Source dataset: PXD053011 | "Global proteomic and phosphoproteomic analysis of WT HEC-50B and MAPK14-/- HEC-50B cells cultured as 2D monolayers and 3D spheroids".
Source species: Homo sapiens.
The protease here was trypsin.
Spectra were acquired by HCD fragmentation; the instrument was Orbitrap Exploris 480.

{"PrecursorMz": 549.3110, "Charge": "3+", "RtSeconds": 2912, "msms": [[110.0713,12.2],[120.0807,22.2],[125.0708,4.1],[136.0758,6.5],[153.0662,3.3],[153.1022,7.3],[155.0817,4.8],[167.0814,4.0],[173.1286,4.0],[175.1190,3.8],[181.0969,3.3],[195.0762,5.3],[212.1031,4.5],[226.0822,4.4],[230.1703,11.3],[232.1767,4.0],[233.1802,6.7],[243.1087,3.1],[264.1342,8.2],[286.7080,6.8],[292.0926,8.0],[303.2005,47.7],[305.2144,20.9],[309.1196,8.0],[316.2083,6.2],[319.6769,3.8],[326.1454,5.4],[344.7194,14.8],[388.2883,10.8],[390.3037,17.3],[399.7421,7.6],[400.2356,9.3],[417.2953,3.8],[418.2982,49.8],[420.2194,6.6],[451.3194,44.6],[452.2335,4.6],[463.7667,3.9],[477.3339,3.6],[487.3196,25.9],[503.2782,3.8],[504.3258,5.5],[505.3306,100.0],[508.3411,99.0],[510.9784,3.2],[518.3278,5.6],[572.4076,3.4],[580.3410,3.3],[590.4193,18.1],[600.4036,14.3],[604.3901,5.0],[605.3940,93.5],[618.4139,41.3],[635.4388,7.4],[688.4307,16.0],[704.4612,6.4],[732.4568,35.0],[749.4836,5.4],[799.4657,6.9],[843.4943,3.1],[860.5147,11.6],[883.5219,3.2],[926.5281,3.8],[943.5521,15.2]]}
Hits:
  [+304.2071]-ISINQT[+79.9663]PGK[+304.2071]: 99%
Modified residues: a TMTpro tag on the N-terminus, phosphorylation on T6 and a TMTpro tag on K9 | Chemical formula: C57[13C]14H123N14[15N]4O23P | Error: +0.9 ppm | Taxon: Homo sapiens | Measured neutral mass: 1644.911 Da | Order not shown by the fragments: none
Peaks accounted for: 155.08 internal PG | 243.11 internal NQ | 303.20 y3^2 | 305.21 intact tag | 344.72 y4-H3PO4^2 | 390.30 a1 | 418.30 b1 | 451.32 y1 | 477.33 a2 | 487.32 b2-H2O | 505.33 b2 | 508.34 y2 | 590.42 a3 | 600.40 b3-H2O | 605.39 y3 | 618.41 b3 | 688.43 y4-H3PO4 | 704.46 a4 | 732.46 b4 | 843.49 b5-NH3 | 860.51 b5 | 943.55 b6-H3PO4